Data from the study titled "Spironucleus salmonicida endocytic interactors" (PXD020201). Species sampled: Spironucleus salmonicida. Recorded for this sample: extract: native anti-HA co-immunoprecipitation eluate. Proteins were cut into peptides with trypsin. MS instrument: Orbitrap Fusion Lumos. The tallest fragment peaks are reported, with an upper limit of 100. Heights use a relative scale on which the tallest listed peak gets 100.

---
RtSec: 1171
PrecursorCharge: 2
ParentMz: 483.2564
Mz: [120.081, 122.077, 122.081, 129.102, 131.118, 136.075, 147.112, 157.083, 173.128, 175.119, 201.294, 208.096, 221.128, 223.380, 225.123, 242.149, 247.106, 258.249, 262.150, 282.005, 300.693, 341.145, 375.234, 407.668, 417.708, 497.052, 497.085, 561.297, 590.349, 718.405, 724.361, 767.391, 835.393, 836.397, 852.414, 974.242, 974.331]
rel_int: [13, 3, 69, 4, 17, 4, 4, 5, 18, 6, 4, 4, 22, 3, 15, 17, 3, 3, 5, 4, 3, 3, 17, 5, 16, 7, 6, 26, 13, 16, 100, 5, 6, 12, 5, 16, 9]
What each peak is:
136.075,immonium Y
175.119,y1
225.123,b2-NH3
242.149,b2
262.150,y2
375.234,y3
417.708,y7-H2O++
561.297,y5
724.361,y6
835.393,y7-NH3
852.414,y7
Interpretation: LQYGEISR (very strong, 99%)
Share of listed intensity explained: 44%; Bonds covered: 6 of 7; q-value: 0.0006; Measured neutral mass: 964.498 Da; Order not shown by the fragments: G4-E5